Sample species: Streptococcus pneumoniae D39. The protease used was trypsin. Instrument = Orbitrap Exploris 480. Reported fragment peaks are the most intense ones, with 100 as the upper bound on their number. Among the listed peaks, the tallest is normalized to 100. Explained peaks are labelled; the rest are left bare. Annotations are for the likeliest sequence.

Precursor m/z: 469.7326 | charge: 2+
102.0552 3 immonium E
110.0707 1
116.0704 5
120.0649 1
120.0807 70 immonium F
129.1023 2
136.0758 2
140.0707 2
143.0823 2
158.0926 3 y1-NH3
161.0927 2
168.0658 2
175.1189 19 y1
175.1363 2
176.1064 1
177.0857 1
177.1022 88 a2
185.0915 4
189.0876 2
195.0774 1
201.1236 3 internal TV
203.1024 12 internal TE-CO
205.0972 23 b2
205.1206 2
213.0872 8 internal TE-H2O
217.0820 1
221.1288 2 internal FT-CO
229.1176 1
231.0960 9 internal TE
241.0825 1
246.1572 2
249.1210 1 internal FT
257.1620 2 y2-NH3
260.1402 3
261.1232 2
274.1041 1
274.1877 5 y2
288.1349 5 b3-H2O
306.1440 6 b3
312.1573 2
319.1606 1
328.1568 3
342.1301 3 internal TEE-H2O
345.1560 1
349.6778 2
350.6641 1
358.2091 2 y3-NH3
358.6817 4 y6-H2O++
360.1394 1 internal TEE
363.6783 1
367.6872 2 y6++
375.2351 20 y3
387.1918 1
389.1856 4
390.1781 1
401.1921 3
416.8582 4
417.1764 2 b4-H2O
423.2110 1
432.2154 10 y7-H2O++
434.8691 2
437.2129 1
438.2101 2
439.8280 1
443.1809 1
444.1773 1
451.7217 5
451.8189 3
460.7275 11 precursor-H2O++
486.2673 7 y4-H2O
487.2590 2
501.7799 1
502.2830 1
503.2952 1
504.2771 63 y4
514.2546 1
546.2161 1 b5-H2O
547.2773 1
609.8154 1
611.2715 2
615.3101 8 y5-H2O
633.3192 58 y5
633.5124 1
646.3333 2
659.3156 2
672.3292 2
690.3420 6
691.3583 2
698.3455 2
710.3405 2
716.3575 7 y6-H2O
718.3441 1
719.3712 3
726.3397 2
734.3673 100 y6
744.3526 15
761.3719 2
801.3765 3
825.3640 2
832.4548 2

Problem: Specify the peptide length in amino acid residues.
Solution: A total of 8 residues.

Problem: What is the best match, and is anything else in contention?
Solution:
1) GFTEETVR 0.99

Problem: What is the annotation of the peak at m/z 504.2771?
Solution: It is y4 at m/z 504.2771: the last 4 residues (ETVR), charge 1+.

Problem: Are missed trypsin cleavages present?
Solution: No missed cleavages.

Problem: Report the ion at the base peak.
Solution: You are looking at y6 at m/z 734.3673, which corresponds to the last 6 residues (TEETVR), charge 1+.